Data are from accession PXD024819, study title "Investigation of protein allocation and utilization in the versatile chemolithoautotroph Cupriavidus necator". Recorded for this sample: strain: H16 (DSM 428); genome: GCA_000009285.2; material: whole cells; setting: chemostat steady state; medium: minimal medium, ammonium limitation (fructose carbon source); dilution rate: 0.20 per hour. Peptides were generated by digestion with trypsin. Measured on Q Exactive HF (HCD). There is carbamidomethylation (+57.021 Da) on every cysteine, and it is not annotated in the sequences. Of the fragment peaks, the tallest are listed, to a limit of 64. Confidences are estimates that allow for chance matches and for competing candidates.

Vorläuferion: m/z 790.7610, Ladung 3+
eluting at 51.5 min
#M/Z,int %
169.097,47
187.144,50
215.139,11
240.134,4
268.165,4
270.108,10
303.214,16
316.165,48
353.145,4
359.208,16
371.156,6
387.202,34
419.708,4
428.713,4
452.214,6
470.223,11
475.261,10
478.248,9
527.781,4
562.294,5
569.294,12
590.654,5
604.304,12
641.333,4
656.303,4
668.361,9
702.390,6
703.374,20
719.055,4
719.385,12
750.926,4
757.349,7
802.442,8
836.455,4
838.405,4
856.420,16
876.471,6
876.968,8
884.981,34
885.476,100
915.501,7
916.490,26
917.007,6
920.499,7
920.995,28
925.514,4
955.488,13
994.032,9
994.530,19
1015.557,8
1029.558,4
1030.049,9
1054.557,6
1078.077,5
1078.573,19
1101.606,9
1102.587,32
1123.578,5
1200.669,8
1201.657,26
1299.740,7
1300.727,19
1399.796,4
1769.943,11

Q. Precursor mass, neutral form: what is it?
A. M = (m/z − 1.00728) × 3 = 2369.261 Da.

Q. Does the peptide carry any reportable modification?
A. Yep: deamidation on N21.

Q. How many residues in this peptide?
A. The peptide has 23 residues.

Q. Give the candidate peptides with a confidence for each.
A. TIPAFAPGDTVVVSVNVVEGN(deam)RK - confident

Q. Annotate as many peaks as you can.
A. 303.214: y2 | 475.261: y4 | 604.304: y5 | 703.374: y6 | 802.442: y7 | 916.490: y8 | 1015.557: y9 | 1102.587: y10 | 1201.657: y11 | 1300.727: y12 | 1399.796: y13 | 750.926: y14++ | 1769.943: y17 | 885.476: y17++ | 920.995: y18++ | 994.530: y19++ | 1030.049: y20++ | 1078.573: y21++ | 719.385: y21+++ | 215.139: b2 | 876.471: y17-H2O++ | 876.968: y17-NH3++ | 187.144: a2 | 169.097: int PA | 270.108: int PGD | 316.165: int PAF | 371.156: int PGDT | 387.202: int PAFA | 470.223: int PGDTV | 569.294: int PGDTVV